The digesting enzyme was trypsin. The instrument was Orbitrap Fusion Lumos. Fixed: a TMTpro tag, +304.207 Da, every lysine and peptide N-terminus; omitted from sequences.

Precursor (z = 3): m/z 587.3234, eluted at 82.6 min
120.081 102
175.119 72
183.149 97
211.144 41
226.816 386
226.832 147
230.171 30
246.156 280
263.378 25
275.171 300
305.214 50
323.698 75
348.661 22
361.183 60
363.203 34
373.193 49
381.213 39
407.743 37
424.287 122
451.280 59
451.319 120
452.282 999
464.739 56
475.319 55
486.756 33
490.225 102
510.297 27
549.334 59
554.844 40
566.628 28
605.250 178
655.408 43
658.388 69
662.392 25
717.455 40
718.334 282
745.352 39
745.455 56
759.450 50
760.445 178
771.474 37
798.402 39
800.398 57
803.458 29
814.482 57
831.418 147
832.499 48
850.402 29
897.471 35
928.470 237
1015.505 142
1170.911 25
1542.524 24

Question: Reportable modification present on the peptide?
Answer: Modifications to report: none.

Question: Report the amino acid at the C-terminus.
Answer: That is arginine (R).

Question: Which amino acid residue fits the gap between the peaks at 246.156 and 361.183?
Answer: Here the gap is 115.027, a match for aspartate (D) with its residue mass of 115.027.

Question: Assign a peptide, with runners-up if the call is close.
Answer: FPPVSPLLDEDAR (99%)

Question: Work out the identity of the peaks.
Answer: 120.081: imm F | 175.119: y1 | 183.149: int(PL-CO) | 211.144: int(PL) | 246.156: y2 | 305.214: tag ion | 361.183: y3 | 381.213: int(PPVS) | 424.287: a1 | 452.282: b1 | 464.739: y8(2+) | 490.225: y4 | 549.334: b2 | 605.250: y5 | 718.334: y6 | 745.455: b4 | 814.482: b5-H2O | 831.418: y7 | 928.470: y8 | 1015.505: y9

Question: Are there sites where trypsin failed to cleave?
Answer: The peptide contains none.

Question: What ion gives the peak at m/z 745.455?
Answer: Peak at m/z 745.455, assigned b4: the first 4 residues (FPPV), charge 1+.

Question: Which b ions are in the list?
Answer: b1, b2 and b4.

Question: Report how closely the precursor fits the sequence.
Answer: The calculated m/z comes out at 587.3232, for an error of +0.4 ppm.